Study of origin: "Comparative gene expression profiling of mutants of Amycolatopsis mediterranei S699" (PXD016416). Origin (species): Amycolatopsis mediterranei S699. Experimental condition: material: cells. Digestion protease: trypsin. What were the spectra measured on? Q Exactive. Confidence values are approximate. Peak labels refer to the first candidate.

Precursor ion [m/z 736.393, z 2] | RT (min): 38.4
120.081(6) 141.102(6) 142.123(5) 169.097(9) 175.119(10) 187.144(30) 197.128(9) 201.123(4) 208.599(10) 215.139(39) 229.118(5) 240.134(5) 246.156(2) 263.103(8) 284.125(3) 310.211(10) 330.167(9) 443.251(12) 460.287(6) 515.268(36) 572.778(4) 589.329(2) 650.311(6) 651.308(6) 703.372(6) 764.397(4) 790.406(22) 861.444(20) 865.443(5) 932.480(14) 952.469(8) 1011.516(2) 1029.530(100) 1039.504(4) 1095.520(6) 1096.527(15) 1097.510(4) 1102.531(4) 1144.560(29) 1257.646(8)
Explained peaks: y1 +R (175.119), y4 +TAI (460.287), y5 +E (589.329), y6 +N (703.372), y7 +S (790.406), y8 +A (861.444), y9 +A (932.480), y10 +P (1029.530), y10 2+ (515.268), y11 +D (1144.560), y11 2+ (572.778), y12 +I (1257.646), b2 +LT (215.139), b4 +ID (443.251), y10-H2O (1011.516), b2-H2O (197.128), b3-H2O (310.211), b9-H2O (865.443), b11-H2O (1095.520), b11-NH3 (1096.527), a2 (187.144), int(PA-CO) (141.102), int(PA) (169.097), int(ID-CO) (201.123), int(ID) (229.118), int(PAA) (240.134), int(DPA) (284.125), int(TID) (330.167)
Sequences that fit:
  LTIDPAASNETAIR, secure, 99%
Formula: C62H106N18O23
Cleavages seen: 10 of 13
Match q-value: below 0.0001
From protein: Aminoglycoside 6'-N-acetyltransferase (RAM_09685, A0A9R0NTL6)
Protein positions: 115-128
Taxon: Amycolatopsis mediterranei